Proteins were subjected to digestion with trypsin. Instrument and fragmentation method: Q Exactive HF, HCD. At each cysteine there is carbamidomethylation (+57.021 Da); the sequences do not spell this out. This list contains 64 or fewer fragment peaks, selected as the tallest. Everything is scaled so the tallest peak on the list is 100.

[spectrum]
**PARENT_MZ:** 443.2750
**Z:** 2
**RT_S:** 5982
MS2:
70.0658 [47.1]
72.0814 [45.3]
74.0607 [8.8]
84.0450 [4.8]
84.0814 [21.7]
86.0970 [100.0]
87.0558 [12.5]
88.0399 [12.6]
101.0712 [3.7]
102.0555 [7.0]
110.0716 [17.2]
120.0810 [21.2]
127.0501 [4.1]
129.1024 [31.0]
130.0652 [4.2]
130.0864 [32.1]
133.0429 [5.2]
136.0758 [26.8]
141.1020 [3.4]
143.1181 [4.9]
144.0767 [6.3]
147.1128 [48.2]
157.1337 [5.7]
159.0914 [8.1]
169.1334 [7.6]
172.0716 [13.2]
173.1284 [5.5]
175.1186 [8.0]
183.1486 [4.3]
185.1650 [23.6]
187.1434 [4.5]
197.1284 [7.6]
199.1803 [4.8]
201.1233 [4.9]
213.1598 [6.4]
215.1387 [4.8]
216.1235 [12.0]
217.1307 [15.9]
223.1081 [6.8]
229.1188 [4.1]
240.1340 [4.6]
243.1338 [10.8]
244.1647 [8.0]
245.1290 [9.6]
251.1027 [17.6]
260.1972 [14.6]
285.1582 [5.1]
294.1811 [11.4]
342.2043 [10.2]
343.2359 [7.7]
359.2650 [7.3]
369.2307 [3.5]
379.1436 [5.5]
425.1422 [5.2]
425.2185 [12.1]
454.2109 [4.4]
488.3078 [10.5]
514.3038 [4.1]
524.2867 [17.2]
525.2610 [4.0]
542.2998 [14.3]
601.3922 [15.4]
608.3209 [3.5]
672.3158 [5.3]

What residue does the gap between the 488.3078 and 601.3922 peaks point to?
The peaks are 113.0844 apart, matching leucine or isoleucine (L/I) with residue mass 113.0841.

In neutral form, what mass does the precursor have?
A neutral mass of 884.535 Da follows from (m/z − 1.00728) × 2.

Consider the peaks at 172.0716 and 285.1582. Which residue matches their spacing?
Observed 113.0866, residue mass 113.0841, matched to leucine or isoleucine (L/I).

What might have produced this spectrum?
NGLLEVIK
Confidence: 0.99

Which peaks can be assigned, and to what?
- 72.0814: Imm-V
- 84.0450: Imm-E-H2O
- 84.0814: Imm-K-NH3
- 86.0970: Imm-L/I
- 87.0558: a1
- 102.0555: Imm-E
- 129.1024: y1-H2O
- 130.0864: y1-NH3
- 144.0767: a2
- 147.1128: y1
- 172.0716: b2
- 260.1972: y2
- 285.1582: b3
- 342.2043: internal-LEV
- 359.2650: y3
- 488.3078: y4
- 601.3922: y5